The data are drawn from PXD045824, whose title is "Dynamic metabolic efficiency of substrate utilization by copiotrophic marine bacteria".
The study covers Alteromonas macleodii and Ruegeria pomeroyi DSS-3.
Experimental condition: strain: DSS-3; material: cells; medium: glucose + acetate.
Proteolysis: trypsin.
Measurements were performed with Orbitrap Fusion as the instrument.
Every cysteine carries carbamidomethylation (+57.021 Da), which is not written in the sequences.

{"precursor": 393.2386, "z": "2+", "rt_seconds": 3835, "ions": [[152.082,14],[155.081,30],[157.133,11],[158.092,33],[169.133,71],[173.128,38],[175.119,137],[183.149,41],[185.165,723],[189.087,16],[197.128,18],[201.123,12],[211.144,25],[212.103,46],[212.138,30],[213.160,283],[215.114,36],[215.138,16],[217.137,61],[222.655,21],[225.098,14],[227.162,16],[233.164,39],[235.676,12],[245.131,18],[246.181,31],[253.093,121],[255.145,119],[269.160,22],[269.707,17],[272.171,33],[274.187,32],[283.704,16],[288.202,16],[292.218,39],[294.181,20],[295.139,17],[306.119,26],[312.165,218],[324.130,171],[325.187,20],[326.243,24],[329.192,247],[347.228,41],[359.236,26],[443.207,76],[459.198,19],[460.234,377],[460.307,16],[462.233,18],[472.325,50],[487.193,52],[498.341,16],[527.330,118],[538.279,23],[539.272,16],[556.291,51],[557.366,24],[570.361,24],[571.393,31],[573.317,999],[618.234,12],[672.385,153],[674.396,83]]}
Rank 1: LVLMGPR
Match probability: 99%
Other possibilities: none
Modified residues: none; Molecular formula: C35H64N10O8S; Theoretical neutral mass: 784.4629 Da; Error: -0.4 ppm; Explained intensity: 69%; From protein: 3-methylmercaptopropionyl-CoA ligase (dmdB, Q5LRT0); Location: 138-144; Neutral mass: 784.463 Da
Ion assignments:
175.119 → y1
272.171 → y2
329.192 → y3
460.234 → y4
573.317 → y5
672.385 → y6
213.160 → b2
326.243 → b3
158.092 → y1-NH3
255.145 → y2-NH3
312.165 → y3-NH3
443.207 → y4-NH3
556.291 → y5-NH3
185.165 → a2
155.081 → internal GP
217.137 → internal LM-CO
245.131 → internal LM